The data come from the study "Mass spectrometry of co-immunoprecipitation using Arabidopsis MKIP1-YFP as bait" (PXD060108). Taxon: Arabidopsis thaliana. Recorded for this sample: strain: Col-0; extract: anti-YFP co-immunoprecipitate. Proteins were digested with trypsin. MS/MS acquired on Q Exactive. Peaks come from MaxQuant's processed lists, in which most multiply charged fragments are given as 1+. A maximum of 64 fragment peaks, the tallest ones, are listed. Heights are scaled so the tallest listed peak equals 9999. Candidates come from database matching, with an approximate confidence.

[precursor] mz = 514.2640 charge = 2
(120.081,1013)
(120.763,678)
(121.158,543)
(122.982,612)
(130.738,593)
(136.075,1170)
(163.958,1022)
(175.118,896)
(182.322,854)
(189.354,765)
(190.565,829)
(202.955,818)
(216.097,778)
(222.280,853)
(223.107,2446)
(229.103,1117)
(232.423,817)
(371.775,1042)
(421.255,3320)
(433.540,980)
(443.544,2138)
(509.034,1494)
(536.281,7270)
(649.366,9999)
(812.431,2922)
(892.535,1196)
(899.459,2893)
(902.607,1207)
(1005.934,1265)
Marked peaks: {"y1": 175.118, "y3": 421.255, "y4": 536.281, "y5": 649.366, "y6": 812.431, "y7": 899.459, "b3": 216.097, "immonium F": 120.081, "immonium Y": 136.075}
Plausible peptides:
- GASYLDFVR	0.99
Elemental formula: C47H70N12O14
Monoisotopic mass: 1026.5134 Da
Mass error: +0.0 ppm
Share of listed intensity explained: 59%
Cleavages seen: 6 of 8
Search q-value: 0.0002
Precursor neutral mass: 1026.513 Da
Residues whose order the peaks leave open: G1-A2, F7-V8